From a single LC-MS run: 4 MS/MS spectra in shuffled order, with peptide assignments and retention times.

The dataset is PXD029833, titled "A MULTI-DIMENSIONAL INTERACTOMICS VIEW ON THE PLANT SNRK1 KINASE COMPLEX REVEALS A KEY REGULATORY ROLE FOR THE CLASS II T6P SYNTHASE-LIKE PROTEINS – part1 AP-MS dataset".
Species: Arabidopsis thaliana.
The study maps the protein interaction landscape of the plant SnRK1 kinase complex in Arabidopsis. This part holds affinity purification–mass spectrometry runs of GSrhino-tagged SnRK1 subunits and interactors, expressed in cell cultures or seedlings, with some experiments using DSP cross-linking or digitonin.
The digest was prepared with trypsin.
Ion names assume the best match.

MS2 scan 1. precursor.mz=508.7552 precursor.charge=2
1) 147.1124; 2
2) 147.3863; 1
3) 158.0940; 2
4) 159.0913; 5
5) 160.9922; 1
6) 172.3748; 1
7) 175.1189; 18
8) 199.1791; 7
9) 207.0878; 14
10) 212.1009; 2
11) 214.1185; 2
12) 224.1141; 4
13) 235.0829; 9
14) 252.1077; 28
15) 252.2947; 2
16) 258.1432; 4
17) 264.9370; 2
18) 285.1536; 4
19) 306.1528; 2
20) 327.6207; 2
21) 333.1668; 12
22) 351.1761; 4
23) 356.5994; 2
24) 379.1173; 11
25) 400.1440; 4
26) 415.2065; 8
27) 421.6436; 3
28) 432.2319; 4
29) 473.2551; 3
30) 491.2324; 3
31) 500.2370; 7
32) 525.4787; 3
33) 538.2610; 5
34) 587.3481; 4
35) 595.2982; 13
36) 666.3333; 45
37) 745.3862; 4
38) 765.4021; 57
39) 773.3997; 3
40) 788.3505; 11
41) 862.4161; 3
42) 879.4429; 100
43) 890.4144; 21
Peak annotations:
175.1189,y1+
432.2319,y3+
595.2982,y4+
666.3333,y5+
765.4021,y6+
879.4429,y7+
252.1077,b2+
351.1761,b3+
158.0940,y1-NH3+
415.2065,y3-NH3+
862.4161,y7-NH3+
235.0829,b2-NH3+
333.1668,b3-H2O+
224.1141,a2+
500.2370,precursor-NH3++
214.1185,int(NV)
285.1536,int(NVA)
159.0913,W immonium
Shortlist:
1. HNVAYWAR [almost certain]
RT: 33.5 min

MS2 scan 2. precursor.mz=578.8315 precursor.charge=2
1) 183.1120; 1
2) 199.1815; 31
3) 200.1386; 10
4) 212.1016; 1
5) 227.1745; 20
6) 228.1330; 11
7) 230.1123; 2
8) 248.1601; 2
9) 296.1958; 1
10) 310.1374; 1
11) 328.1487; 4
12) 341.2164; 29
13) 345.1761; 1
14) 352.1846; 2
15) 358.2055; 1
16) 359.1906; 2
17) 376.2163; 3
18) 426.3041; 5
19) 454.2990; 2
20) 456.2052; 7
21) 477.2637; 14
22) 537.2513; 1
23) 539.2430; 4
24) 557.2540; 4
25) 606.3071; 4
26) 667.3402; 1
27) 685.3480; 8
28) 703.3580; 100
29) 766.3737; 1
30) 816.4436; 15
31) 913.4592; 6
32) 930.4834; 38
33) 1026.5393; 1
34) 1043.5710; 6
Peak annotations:
248.1601,y2+
376.2163,y3+
477.2637,y4+
606.3071,y5+
703.3580,y6+
352.1846,y6++
816.4436,y7+
930.4834,y8+
1043.5710,y9+
227.1745,b2+
341.2164,b3+
454.2990,b4+
358.2055,y3-H2O+
359.1906,y3-NH3+
685.3480,y6-H2O+
913.4592,y8-NH3+
1026.5393,y9-NH3+
199.1815,a2+
426.3041,a4+
200.1386,int(LN-CO)
212.1016,int(TQ-H2O)
228.1330,int(LN)
230.1123,int(TQ)
310.1374,int(PET-H2O)
328.1487,int(PET)
456.2052,int(PETQ)
557.2540,int(PETQT)
Shortlist:
1. ILNLPETQTK [almost certain]
RT: 39.0 min

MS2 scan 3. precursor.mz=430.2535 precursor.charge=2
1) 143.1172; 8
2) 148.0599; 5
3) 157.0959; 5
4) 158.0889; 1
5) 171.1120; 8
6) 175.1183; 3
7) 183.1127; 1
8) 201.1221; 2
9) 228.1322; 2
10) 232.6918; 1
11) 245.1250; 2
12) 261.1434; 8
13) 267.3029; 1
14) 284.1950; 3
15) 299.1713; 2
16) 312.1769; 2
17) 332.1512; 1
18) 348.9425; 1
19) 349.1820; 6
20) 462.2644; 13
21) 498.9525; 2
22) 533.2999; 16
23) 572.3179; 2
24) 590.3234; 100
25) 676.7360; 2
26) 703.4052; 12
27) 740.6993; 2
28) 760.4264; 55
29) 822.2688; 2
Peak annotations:
175.1183,y1+
349.1820,y3+
462.2644,y4+
533.2999,y5+
590.3234,y6+
703.4052,y7+
760.4264,y8+
157.0959,b2+
158.0889,y1-NH3+
245.1250,y2-NH3+
332.1512,y3-NH3+
572.3179,y6-H2O+
143.1172,int(GI-CO)
171.1120,int(GI)
183.1127,int(LS-H2O)
201.1221,int(LS)
228.1322,int(GIG)
299.1713,int(GIGA)
Shortlist:
1. VGIGALSSR [almost certain]
RT: 36.5 min

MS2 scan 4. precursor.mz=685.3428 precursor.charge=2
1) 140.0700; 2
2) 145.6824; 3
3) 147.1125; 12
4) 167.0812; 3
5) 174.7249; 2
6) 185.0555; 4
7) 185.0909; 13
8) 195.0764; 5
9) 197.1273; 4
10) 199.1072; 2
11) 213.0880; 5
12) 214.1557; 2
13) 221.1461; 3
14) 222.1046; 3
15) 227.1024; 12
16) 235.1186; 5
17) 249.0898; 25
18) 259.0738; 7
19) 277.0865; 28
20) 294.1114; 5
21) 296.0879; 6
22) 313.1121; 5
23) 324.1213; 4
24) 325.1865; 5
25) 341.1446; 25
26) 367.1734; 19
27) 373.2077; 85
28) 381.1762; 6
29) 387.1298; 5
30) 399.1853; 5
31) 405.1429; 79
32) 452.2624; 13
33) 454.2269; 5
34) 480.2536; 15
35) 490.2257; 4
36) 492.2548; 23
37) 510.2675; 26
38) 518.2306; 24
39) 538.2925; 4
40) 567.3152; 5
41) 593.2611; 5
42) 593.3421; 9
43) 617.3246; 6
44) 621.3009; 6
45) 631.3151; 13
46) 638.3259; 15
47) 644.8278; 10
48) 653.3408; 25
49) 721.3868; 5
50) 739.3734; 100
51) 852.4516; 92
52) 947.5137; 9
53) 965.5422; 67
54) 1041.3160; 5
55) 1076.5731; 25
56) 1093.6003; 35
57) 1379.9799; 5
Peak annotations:
147.1125,y1+
373.2077,y3+
510.2675,y4+
638.3259,y5+
739.3734,y6+
852.4516,y7+
965.5422,y8+
1093.6003,y9+
277.0865,b2+
405.1429,b3+
518.2306,b4+
631.3151,b5+
492.2548,y4-H2O+
621.3009,y5-NH3+
1076.5731,y9-NH3+
538.2925,y9-H2O++
213.0880,b2-CH4SO+
259.0738,b2-H2O+
341.1446,b3-CH4SO+
387.1298,b3-H2O+
454.2269,b4-CH4SO+
567.3152,b5-CH4SO+
249.0898,a2+
653.3408,precursor-CH4SO++
199.1072,int(PE-CO)
227.1024,int(PE)
235.1186,int(HP)
367.1734,int(TQH)
480.2536,int(LTQH)
Shortlist:
1. M[+15.9949]EQLLTQHPEK [almost certain]
RT: 31.4 min